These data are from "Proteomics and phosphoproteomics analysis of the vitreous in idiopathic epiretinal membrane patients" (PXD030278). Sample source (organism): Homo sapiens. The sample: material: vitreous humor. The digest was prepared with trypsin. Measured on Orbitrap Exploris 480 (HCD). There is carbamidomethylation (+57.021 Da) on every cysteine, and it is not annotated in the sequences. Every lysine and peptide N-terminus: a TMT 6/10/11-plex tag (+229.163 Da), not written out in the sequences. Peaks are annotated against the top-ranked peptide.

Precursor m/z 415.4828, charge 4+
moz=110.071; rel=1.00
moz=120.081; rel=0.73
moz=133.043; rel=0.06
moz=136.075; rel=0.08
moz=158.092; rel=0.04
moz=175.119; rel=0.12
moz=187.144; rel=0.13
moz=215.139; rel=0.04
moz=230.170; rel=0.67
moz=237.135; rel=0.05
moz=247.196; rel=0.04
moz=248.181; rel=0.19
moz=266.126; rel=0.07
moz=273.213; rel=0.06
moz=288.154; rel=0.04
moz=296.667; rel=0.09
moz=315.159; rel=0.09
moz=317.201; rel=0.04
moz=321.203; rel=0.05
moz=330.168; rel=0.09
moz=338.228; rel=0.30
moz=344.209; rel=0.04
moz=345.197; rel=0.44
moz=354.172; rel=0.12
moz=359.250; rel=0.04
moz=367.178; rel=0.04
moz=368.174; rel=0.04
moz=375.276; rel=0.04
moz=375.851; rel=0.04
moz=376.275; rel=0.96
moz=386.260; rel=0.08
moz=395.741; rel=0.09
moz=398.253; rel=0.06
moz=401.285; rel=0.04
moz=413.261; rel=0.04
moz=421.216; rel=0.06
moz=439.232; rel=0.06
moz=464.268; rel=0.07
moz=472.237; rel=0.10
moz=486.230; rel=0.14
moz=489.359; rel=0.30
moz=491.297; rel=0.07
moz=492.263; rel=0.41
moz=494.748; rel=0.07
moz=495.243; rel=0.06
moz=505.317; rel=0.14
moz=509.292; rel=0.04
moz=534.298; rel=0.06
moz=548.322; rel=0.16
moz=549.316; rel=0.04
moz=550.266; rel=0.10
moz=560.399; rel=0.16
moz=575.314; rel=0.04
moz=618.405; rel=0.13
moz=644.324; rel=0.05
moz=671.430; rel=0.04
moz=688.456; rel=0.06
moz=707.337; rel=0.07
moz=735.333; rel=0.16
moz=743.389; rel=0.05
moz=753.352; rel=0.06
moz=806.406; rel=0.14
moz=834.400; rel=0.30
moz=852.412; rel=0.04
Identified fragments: 376.275 [y1 +K], 489.359 [y2 +L], 560.399 [y3 +A], 688.456 [y4 +Q], 413.261 [y5++ +H], 345.197 [b1 +D], 492.263 [b2 +F], 735.333 [b4 +T(-h2o)C], 834.400 [b5 +V], 486.230 [b6++ +H], 550.266 [b7++ +Q], 359.250 [y1-NH3], 671.430 [y4-NH3], 534.298 [y7-NH3++], 317.201 [a1], 464.268 [a2], 707.337 [a4], 806.406 [a5], 237.135 [int VH], 266.126 [int HQ], 110.071 [imm(H)], 120.081 [imm(F)], 133.043 [imm(C(cam))], 230.170 [whole tag]
Peptide call: DFT(-h2o)CVHQALK 90%
Formula: C69[13C]8H121N17[15N]2O19S
Mass error: +0.3 ppm
Bond coverage: 8 of 9
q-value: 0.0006
Source protein: Plasma protease C1 inhibitor (SERPING1, P05155)
Neutral mass: 1657.902 Da
Stretches of unproven order: T3-C4